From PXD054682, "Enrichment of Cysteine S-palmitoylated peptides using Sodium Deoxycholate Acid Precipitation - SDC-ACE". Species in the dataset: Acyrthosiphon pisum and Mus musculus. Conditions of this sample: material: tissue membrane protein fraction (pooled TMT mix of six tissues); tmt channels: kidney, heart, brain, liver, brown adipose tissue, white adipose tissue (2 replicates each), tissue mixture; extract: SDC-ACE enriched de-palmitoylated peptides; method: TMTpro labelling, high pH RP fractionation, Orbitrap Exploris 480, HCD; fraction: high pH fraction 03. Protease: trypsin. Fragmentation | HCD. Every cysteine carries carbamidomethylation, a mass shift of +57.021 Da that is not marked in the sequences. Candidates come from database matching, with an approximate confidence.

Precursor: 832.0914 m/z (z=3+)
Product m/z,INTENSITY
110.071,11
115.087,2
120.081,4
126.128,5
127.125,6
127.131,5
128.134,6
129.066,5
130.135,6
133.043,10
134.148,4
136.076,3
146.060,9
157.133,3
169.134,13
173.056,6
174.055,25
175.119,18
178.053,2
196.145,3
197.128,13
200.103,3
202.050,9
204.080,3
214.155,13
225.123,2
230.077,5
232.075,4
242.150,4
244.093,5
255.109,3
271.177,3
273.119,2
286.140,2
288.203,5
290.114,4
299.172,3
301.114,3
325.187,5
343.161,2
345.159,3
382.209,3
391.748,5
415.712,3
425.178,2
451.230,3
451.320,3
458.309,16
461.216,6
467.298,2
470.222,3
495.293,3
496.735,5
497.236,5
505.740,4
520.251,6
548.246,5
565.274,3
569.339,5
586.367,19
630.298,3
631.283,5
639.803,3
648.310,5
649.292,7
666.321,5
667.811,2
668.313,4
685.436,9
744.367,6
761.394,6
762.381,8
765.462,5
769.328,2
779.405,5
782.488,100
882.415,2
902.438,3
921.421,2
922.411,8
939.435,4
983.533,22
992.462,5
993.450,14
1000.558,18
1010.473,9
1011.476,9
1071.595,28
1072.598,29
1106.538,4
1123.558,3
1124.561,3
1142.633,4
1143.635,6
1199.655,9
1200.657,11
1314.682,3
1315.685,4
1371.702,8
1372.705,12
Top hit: QIEGHTICALGDGAAW[Dioxidation]PVQGLIR
ID confidence: probable
Mods: dioxidation on W16; Formula: C108H172N32O34S; Theoretical neutral mass: 2493.2434 Da; Precursor error: +3.6 ppm; Matched intensity: 81%; Order not fixed by the main ion series: Q1-I2, E3-H5, G20-L21
Peak labels: y1 at 175.119, y2 at 288.203, y4 at 458.309, y5 at 586.367, y6 at 685.436, y7 at 782.488, y7^2 at 391.748, y8 at 1000.558, y9 at 1071.595, y10 at 1142.633, y11 at 1199.655, y12 at 1314.682, y13 at 1371.702, b2 at 242.150, b5 at 565.274, b6 at 666.321, b7 at 779.405, b8 at 939.435, b8^2 at 470.222, b9 at 1010.473, b9^2 at 505.740, b10 at 1123.558, b12^2 at 648.310, y2-NH3 at 271.177, y5-NH3 at 569.339, y7-NH3 at 765.462, y8-NH3 at 983.533, b2-NH3 at 225.123, b5-NH3 at 548.246, b6-NH3 at 649.292, b7-H2O at 761.394, b7-NH3 at 762.381, b8-H2O at 921.421, b8-NH3 at 922.411, b8-H2O^2 at 461.216, b9-H2O at 992.462, b9-NH3 at 993.450, b9-H2O^2 at 496.735, b10-NH3 at 1106.538, b13-H2O^2 at 667.811, a2 at 214.155, internal GA at 129.066, internal PV-CO at 169.134, internal GD at 173.056, internal PV at 197.128, internal GAA at 200.103, internal CA-CO at 204.080, internal GDG at 230.077, internal CA at 232.075, internal DGA at 244.093, internal LGD at 286.140, internal AW[Dioxidation] at 290.114, internal QGL at 299.172, internal GDGA at 301.114, internal PVQ at 325.187, internal LGDG at 343.161, internal ICA at 345.159, internal PVQG at 382.209, internal EGHT at 425.178, internal PVQGL at 495.293, imm(H) at 110.071, imm(C(cam)) at 133.043, b9-H2O^2 M+1 at 497.236, b13-H2O^2 M+1 at 668.313, b9 M+1 at 1011.476, y9 M+1 at 1072.598, b10 M+1 at 1124.561, y11 M+1 at 1200.657, y12 M+1 at 1315.685, y13 M+1 at 1372.705